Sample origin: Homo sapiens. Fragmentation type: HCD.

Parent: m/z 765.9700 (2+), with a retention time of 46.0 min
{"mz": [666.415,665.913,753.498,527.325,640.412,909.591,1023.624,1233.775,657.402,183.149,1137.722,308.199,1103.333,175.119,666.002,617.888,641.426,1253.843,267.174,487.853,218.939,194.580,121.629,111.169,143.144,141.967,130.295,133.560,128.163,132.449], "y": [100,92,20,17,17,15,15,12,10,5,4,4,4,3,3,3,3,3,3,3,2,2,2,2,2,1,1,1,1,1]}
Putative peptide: VTPPLNGVILPGVVR (99%)
Modified residues: none; Mass error: -2.5 ppm; Neutral mass: 1529.925 Da
Peak assignments:
175.119	y1
308.199	int(PPL)
527.325	y5
640.412	y6
657.402	y13-NH3++
665.913	y13++
666.415	y13++ isotope
753.498	y7
909.591	y9
1023.624	y10
1233.775	y12